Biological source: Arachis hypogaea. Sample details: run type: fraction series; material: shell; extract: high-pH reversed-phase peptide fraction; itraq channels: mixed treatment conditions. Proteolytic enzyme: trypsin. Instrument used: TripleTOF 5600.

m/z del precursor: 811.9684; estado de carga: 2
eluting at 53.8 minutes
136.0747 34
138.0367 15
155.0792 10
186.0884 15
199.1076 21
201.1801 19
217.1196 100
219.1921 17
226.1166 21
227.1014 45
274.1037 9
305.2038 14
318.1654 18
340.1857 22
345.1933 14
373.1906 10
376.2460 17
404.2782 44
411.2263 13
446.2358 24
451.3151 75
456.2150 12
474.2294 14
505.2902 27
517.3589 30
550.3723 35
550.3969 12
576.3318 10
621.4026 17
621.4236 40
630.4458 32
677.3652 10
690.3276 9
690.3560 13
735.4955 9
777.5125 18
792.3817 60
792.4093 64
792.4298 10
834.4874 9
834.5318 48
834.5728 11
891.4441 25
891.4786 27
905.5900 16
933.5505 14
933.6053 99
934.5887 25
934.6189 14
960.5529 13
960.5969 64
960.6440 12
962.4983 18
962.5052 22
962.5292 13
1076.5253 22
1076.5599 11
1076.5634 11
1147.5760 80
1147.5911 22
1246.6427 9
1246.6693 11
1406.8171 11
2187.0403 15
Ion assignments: y2 (217.1196), y3 (318.1654), y7 (690.3560), b1 (404.2782), b2 (517.3589), b3 (630.4458), b4 (777.5125), b5 (834.5318), b6 (933.6053), b11 (1406.8171), y2-H2O (199.1076), PGA internal (226.1166), PGAFT internal (474.2294)
Possible peptides:
#1 [+304.2054]-VIIFGVPGAFTPT, probability 99%
Formula: C72[13C]7H123N16[15N]O19; Theoretical neutral mass: 1621.9386 Da; Explained intensity: 29%; Cleavages seen: 8 of 12; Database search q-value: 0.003; Precursor neutral mass: 1621.922 Da; Specificity: one end was not made by the enzyme; Order not fixed by the main ion series: P7-F10, P12-T13